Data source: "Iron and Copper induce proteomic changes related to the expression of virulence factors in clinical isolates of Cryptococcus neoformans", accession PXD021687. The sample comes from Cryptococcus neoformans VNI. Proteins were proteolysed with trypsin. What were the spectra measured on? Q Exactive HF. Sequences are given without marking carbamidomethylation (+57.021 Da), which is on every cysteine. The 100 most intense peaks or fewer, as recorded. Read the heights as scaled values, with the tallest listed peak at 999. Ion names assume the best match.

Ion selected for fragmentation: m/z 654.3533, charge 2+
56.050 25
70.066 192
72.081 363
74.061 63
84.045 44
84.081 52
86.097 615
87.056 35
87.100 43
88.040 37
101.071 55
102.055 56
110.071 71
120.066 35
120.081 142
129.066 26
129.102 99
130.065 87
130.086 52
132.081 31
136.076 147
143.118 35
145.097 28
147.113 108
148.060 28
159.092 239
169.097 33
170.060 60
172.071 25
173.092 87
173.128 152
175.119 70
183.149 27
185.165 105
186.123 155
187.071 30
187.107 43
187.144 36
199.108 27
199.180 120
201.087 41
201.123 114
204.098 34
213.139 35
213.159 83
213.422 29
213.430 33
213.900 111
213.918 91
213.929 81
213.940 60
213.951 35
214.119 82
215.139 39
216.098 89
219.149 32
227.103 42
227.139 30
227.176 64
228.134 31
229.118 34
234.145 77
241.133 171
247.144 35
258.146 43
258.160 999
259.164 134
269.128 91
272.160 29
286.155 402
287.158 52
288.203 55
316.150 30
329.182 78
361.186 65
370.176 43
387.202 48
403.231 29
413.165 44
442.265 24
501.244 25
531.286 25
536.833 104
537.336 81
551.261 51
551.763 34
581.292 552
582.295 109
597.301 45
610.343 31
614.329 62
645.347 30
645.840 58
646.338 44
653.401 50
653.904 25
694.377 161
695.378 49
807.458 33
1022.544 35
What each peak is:
* 258.16 = a2
* 86.10 = imm L/I
* 581.29 = y5
* 286.16 = b2
* 72.08 = imm V
* 159.09 = imm W
* 70.07 = imm P
* 694.38 = y6
* 173.13 = internal-VT-CO
* 136.08 = imm Y
* 259.16 = a2 iso1
* 199.18 = internal-II-CO
* 201.12 = internal-VT
* 582.30 = y5 iso1
* 147.11 = y1
* 129.10 = y1-H2O
* 216.10 = internal-TN
* 329.18 = internal-TNI
* 234.15 = y2
* 227.18 = internal-II
* 74.06 = imm T
* 614.33 = b5
* 645.84 = precursor-NH3(2+)
* 84.08 = imm K-NH3
* 130.09 = y1-NH3
* 287.16 = b2 iso1
* 695.38 = y6 iso1
* 387.20 = b3
* 597.30 = b5-NH3
* 646.34 = precursor-NH3(2+) iso1
* 87.10 = imm L/I iso1
* 1022.54 = y9
* 87.06 = imm N
* 807.46 = y7
* 228.13 = internal-NI
* 645.35 = precursor-H2O(2+)
* 501.24 = b4
* 442.27 = internal-TNII
Rank 1: WVTNIIPSYSK, probability 0.99
Molecular formula: C62H94N14O17
Mass error: -0.1 ppm
Explained intensity: 63%
Cleavages seen: 7 of 10
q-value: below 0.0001
Measured neutral mass: 1306.692 Da